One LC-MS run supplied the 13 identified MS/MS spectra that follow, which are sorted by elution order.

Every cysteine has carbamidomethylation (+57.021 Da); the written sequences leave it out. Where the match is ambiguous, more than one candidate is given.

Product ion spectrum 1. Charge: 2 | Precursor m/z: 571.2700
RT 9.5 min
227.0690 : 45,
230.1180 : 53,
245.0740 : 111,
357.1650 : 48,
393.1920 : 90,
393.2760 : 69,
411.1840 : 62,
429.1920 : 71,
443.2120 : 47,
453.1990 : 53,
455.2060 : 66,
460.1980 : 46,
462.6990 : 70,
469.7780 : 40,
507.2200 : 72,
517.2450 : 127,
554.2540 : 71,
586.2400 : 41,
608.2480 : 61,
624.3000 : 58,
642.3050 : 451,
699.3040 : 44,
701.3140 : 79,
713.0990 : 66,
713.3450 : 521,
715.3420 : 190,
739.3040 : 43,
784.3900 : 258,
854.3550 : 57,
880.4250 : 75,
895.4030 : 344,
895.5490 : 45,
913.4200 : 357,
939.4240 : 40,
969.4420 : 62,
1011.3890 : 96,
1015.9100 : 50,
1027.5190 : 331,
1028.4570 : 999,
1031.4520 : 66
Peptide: IDEAAQAMHR (confident)
Peak annotations: 245.0740 [int(DE)]; 411.1840 [b4-H2O]; 429.1920 [b4]; 443.2120 [y3]; 642.3050 [y5]; 713.3450 [y6]; 784.3900 [y7]; 895.4030 [y8-H2O]; 913.4200 [y8]; 1028.4570 [y9]

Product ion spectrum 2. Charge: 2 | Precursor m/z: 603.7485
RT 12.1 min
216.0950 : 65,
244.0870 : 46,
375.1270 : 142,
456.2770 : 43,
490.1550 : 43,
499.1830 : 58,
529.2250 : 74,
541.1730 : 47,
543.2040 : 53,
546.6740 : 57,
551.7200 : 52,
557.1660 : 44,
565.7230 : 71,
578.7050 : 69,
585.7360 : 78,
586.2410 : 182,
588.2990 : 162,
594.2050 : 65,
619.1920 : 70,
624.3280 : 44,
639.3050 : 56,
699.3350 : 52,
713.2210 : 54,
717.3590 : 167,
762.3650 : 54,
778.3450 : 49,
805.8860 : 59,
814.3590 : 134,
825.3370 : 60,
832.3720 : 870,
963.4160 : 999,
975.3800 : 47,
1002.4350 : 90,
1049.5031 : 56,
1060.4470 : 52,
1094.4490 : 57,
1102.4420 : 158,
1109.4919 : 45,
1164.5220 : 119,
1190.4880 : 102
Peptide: NEMDENEGLR (fairly confident)
Peak annotations: 216.0950 [a2]; 244.0870 [b2]; 375.1270 [b3]; 490.1550 [b4]; 588.2990 [y5]; 619.1920 [b5]; 699.3350 [y6-H2O]; 717.3590 [y6]; 814.3590 [y7-H2O]; 832.3720 [y7]; 963.4160 [y8]

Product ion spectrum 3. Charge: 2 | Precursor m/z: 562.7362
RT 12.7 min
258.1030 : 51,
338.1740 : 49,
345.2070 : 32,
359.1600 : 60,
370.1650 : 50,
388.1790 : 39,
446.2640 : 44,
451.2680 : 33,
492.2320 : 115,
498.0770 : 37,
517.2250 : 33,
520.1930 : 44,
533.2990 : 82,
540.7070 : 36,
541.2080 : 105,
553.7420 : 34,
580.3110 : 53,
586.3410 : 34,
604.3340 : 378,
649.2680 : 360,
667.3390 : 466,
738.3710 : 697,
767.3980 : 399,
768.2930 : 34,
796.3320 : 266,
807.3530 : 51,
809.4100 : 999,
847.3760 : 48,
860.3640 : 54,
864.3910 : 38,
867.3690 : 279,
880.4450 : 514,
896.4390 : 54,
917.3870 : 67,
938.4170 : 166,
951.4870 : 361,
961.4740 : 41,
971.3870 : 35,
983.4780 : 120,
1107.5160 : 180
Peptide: GEAAFNNMDR (fairly confident)
Peak annotations: 517.2250 [y4-H2O]; 553.7420 [p-H2O^2+]; 649.2680 [y5]; 796.3320 [y6]; 867.3690 [y7]; 938.4170 [y8]
Probable second peptide in the scan: SSAAAASEIYR (2+, m/z 563.27): 451.2680 [y3]; 580.3110 [y4]; 667.3390 [y5]; 809.4100 [y7]; 951.4870 [y9]

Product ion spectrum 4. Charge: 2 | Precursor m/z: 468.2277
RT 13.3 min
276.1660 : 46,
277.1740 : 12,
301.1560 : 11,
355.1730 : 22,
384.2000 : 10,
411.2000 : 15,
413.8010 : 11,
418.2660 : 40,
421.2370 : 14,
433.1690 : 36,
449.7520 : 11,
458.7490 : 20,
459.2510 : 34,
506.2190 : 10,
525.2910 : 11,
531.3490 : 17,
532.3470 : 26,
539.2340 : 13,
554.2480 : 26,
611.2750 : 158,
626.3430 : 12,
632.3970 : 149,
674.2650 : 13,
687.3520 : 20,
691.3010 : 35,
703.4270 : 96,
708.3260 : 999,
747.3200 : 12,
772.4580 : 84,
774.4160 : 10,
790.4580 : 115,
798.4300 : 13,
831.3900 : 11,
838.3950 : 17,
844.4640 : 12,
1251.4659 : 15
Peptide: NIPGYDTR (confident)
Peak annotations: 276.1660 [y2]; 433.1690 [int(PGYD)]; 554.2480 [y4]; 611.2750 [y5]; 691.3010 [y6-NH3]; 708.3260 [y6]

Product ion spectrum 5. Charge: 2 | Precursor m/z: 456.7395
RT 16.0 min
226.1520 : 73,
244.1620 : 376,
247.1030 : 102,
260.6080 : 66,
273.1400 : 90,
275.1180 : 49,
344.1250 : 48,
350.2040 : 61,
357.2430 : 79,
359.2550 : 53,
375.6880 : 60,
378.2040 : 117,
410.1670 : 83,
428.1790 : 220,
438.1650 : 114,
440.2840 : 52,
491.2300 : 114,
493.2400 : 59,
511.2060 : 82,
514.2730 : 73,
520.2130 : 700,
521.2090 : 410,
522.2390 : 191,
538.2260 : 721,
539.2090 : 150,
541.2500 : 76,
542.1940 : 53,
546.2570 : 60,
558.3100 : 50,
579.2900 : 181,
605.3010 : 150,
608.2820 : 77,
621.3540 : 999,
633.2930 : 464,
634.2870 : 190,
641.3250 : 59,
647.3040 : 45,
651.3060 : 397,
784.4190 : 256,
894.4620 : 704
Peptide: QYYTIPK (fairly confident)
Peak annotations: 244.1620 [y2]; 357.2430 [y3]; 378.2040 [int(YTI)]; 428.1790 [int(YYT)]; 438.1650 [b3-NH3]; 440.2840 [y4-H2O]; 538.2260 [b4-H2O]; 539.2090 [b4-NH3]; 621.3540 [y5]; 651.3060 [b5-H2O]; 784.4190 [y6]

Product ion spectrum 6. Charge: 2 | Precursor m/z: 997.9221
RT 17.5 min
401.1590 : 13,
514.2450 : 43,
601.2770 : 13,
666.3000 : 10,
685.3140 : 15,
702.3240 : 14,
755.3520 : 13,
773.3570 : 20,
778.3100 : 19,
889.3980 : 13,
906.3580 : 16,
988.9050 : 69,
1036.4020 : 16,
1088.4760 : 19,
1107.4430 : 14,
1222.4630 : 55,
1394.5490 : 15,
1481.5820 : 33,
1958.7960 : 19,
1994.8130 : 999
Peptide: ALDDVSTADAEEGDESDQK (fairly confident)
Peak annotations: 514.2450 [b5]; 601.2770 [b6]; 702.3240 [b7]; 755.3520 [b8-H2O]; 773.3570 [b8]; 778.3100 [y7]; 988.9050 [p-H2O^2+]; 1036.4020 [y9]; 1088.4760 [b11]; 1107.4430 [y10]; 1222.4630 [y11]; 1394.5490 [y13]; 1481.5820 [y14]; 1994.8130 [p]

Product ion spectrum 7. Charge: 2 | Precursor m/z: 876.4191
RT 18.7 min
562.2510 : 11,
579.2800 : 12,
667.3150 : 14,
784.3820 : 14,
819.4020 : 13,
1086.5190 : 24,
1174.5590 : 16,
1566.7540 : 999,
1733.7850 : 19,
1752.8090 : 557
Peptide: NAPPAQSPEDEDALVAK (fairly confident)
Peak annotations: 562.2510 [b6-NH3]; 579.2800 [b6]; 819.4020 [y16^2+]; 1086.5190 [y10]; 1566.7540 [y15]

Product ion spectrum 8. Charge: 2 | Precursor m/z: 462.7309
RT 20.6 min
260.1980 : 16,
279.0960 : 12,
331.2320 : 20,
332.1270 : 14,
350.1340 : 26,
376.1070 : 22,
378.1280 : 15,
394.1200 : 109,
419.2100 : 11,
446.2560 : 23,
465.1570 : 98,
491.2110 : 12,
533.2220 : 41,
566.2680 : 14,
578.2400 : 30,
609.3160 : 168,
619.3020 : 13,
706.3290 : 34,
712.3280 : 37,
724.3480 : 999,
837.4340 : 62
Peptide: SLDYDALK (confident)
Peak annotations: 260.1980 [y2]; 279.0960 [int(DY)]; 331.2320 [y3]; 350.1340 [int(YDA)]; 394.1200 [int(DYD)]; 446.2560 [y4]; 465.1570 [int(DYDA)]; 609.3160 [y5]; 706.3290 [y6-H2O]; 724.3480 [y6]; 837.4340 [y7]

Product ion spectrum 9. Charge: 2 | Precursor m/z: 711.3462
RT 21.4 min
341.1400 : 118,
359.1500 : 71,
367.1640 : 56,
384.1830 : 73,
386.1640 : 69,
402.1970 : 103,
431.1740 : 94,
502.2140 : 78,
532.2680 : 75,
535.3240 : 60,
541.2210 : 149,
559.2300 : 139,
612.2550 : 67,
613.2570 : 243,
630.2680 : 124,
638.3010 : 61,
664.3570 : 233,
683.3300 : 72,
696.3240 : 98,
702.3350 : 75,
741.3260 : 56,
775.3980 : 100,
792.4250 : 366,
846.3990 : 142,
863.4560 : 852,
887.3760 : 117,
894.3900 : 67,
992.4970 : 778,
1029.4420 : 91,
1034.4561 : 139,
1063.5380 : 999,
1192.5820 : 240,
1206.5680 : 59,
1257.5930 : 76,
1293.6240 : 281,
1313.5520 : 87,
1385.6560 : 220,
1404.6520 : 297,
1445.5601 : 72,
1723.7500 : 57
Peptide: GATEAEAQEFQLK (confident)
Peak annotations: 341.1400 [b4-H2O]; 359.1500 [b4]; 431.1740 [int(TEAE)]; 532.2680 [y9^2+]; 535.3240 [y4]; 541.2210 [b6-H2O]; 559.2300 [b6]; 612.2550 [b7-H2O]; 630.2680 [b7]; 638.3010 [y11-H2O^2+]; 664.3570 [y5]; 702.3350 [p-H2O^2+]; 775.3980 [y6-NH3]; 792.4250 [y6]; 863.4560 [y7]; 887.3760 [b9]; 992.4970 [y8]; 1034.4561 [b10]; 1063.5380 [y9]; 1192.5820 [y10]; 1257.5930 [b12-H2O]; 1293.6240 [y11]

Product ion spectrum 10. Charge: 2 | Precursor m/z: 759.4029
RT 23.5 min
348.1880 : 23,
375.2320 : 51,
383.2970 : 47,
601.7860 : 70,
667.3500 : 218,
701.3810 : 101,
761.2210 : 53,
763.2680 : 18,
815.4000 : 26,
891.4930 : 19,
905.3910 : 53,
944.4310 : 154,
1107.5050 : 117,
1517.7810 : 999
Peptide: LALLYEDTHSTVR (fairly confident)
Peak annotations: 375.2320 [y3]; 601.7860 [y10-H2O^2+]; 667.3500 [y11^2+]; 815.4000 [y7]; 944.4310 [y8]; 1107.5050 [y9]

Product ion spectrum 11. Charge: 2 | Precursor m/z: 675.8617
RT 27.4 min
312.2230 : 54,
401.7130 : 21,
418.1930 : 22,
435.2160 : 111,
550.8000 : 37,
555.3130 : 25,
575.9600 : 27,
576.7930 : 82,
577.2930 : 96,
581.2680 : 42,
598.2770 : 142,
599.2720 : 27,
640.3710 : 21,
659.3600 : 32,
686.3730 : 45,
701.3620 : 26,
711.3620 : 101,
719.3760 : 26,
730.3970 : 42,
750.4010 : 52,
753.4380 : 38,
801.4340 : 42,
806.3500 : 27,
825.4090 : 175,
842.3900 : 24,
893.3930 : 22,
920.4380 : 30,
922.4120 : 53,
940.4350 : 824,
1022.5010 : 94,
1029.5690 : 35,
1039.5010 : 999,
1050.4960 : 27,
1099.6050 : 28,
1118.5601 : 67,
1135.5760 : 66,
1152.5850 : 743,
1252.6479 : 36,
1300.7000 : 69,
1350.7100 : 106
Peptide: VVIVDNLYNSSK (confident)
Peak annotations: 312.2230 [b3]; 418.1930 [y4-NH3]; 435.2160 [y4]; 576.7930 [y10^2+]; 577.2930 [y10^2+ M+1]; 598.2770 [y5]; 640.3710 [b6]; 711.3620 [y6]; 753.4380 [b7]; 825.4090 [y7]; 922.4120 [y8-H2O]; 940.4350 [y8]; 1039.5010 [y9]; 1135.5760 [y10-NH3]; 1152.5850 [y10]; 1350.7100 [p]

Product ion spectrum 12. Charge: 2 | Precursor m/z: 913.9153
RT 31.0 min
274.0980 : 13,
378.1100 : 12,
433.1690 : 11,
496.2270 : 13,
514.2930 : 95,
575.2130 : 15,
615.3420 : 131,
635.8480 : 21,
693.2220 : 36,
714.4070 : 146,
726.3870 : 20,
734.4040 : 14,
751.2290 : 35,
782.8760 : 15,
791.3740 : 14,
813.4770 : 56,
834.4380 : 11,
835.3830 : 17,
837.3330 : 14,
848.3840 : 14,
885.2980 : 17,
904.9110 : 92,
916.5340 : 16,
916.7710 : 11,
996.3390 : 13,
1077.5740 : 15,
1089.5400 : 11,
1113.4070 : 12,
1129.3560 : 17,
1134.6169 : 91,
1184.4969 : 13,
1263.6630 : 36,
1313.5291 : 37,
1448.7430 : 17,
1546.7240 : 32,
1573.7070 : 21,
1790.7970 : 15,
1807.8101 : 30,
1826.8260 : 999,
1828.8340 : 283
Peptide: MMDGEEGYTVVTPLER (confident)
Peak annotations: 378.1100 [b3]; 514.2930 [y4]; 615.3420 [y5]; 693.2220 [b6]; 714.4070 [y6]; 782.8760 [y14^2+]; 813.4770 [y7]; 848.3840 [y15^2+]; 904.9110 [p-H2O^2+]; 996.3390 [b9-H2O]; 1077.5740 [y9]; 1113.4070 [b10]; 1134.6169 [y10]; 1263.6630 [y11]; 1313.5291 [b12]; 1546.7240 [y14-H2O]; 1826.8260 [p]

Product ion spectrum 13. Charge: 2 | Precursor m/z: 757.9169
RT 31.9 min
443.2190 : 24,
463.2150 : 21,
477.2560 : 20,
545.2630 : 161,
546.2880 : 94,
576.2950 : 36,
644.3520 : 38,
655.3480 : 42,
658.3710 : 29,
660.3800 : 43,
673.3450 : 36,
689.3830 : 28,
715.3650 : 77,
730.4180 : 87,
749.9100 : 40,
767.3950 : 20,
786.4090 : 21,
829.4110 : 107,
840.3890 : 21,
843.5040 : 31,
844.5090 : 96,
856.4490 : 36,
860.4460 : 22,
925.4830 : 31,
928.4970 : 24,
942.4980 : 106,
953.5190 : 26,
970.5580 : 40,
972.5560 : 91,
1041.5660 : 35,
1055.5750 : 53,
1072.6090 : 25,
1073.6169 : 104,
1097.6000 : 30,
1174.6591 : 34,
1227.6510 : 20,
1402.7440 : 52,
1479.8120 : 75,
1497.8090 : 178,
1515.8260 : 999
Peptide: IGGNTTQLALAWAAK (fairly confident)
Peak annotations: 443.2190 [b5]; 644.3520 [y12^2+]; 730.4180 [y7]; 767.3950 [b8-H2O]; 843.5040 [y8]; 856.4490 [b9]; 1055.5750 [y10-NH3]; 1072.6090 [y10]

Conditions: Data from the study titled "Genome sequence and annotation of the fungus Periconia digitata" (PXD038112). The sample comes from Periconia digitata. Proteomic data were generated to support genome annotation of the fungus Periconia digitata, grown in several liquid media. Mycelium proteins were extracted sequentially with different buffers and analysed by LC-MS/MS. Sample details: strain: Y3 (CNCM I-4278); material: mycelium. Proteolysis was carried out with trypsin. These spectra were measured on timsTOF Pro.